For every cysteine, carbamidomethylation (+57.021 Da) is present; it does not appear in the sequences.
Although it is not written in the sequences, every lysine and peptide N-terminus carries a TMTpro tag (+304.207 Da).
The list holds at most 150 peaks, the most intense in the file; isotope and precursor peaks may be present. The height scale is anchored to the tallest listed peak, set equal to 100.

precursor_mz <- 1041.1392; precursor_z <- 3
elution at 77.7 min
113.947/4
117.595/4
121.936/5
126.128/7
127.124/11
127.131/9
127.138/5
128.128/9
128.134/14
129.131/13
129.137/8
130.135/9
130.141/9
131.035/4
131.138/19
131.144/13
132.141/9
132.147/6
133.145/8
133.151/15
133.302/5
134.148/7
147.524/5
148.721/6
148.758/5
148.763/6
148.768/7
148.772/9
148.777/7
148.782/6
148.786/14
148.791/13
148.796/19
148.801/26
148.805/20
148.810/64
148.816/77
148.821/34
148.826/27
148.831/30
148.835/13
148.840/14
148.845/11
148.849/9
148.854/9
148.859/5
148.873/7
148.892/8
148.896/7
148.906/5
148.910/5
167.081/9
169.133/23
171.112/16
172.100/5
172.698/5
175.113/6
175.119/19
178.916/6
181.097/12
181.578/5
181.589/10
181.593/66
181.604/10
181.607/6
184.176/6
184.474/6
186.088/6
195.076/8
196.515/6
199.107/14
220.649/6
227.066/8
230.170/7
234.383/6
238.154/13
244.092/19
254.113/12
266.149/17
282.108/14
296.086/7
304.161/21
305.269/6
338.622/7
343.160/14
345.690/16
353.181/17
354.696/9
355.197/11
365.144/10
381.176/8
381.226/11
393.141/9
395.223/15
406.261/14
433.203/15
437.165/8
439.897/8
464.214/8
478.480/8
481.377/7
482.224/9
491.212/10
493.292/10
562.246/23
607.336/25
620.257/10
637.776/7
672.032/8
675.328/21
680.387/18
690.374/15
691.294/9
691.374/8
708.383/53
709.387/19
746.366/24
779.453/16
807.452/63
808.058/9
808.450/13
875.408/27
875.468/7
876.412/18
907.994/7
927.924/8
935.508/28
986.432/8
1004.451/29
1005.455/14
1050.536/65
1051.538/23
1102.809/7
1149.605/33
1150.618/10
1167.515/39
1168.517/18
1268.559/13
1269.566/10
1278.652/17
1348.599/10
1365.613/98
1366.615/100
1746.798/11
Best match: TSNTVQDVEDS[Phospho]PVPTYEEALEEER
How sure: very high
Precursor mass error: -0.9 ppm
Matched intensity: 52%
Backbone bonds with an ion: 20 of 23
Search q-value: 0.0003
Source protein: Isoform 3 of Titin (Ttn, A2ASS6-3)
Measured neutral mass: 3120.396 Da
Assigned peaks: 126.128 [reporter] | 127.124 [reporter] | 127.131 [reporter] | 127.138 [reporter] | 128.128 [reporter] | 128.134 [reporter] | 129.131 [reporter] | 129.137 [reporter] | 130.135 [reporter] | 130.141 [reporter] | 131.138 [reporter] | 131.144 [reporter] | 132.141 [reporter] | 132.147 [reporter] | 133.145 [reporter] | 133.151 [reporter] | 134.148 [reporter] | 175.119 [y1] | 304.161 [y2] | 343.160 [VQD internal] | 406.261 [b1] | 433.203 [y3] | 491.212 [PTYE internal] | 493.292 [b2] | 562.246 [y4] | 607.336 [b3] | 620.257 [PTYEE internal] | 675.328 [y5] | 680.387 [a4] | 690.374 [b4-18] | 691.294 [PTYEEA internal] | 691.374 [b4-18+i] | 708.383 [b4] | 709.387 [b4+i] | 746.366 [y6] | 779.453 [a5] | 807.452 [b5] | 808.450 [b5+i] | 875.408 [y7] | 876.412 [y7+i] | 935.508 [b6] | 986.432 [y8-18] | 1004.451 [y8] | 1005.455 [y8+i] | 1050.536 [b7] | 1051.538 [b7+i] | 1149.605 [b8] | 1150.618 [b8+i] | 1167.515 [y9] | 1168.517 [y9+i] | 1268.559 [y10] | 1269.566 [y10+i] | 1278.652 [b9] | 1348.599 [y11-17] | 1365.613 [y11] | 1366.615 [y11+i]

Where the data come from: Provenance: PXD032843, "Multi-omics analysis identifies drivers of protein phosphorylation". Taxon: Mus musculus. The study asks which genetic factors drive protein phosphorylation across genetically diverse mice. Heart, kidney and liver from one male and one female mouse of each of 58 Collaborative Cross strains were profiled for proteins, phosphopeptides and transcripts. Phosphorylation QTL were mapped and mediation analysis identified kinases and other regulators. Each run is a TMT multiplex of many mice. Conditions of this sample: strain: Collaborative Cross strains (mixed in multiplex); material: heart; treatment: fasted 6 hours; extract: Fe-NTA phosphopeptide enrichment; multiplexed samples: male and female mice of 58 Collaborative Cross strains plus pooled reference. Cleaved with trypsin. Fragmentation | HCD.